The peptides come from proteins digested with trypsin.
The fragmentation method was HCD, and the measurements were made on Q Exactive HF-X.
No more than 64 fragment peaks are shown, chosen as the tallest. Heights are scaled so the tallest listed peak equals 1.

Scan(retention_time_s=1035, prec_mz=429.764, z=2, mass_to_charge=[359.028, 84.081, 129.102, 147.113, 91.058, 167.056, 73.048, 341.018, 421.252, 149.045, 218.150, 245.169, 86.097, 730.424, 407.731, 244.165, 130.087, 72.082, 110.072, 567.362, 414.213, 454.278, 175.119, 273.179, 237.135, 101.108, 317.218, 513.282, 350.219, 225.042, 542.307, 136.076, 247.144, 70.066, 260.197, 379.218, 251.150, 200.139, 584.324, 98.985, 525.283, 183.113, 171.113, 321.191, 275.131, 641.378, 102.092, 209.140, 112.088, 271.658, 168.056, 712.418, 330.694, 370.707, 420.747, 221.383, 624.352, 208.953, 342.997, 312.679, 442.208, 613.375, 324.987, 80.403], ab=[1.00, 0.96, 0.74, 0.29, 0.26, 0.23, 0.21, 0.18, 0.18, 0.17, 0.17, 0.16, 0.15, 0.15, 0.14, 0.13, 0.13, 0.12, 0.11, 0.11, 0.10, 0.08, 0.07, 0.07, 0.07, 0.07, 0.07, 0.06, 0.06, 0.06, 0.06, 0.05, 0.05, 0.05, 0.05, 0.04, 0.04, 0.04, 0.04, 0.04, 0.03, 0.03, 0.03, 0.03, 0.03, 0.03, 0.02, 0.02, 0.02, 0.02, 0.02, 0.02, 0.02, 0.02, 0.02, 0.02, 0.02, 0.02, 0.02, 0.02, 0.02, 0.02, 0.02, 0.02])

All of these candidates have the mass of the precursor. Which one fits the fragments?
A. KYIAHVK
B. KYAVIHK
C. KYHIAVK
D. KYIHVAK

Final answer: D, KYIHVAK.

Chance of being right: 99%
Fragment assignments:
ion	m/z
V immonium	72.082
K-17 immonium	84.081
L/I immonium	86.097
a1	101.108
H immonium	110.072
y1-18	129.102
y1-17	130.087
Y immonium	136.076
y1	147.113
y2-18	200.139
y2	218.150
b4^2	271.658
b5-17^2	312.679
y3	317.218
b5^2	321.191
int IHV	350.219
int YIH	414.213
parent-17^2	421.252
y4	454.278
int YIHV	513.282
b4-17	525.283
b4	542.307
y5	567.362
b5-17	624.352
b5	641.378
b6	712.418
y6	730.424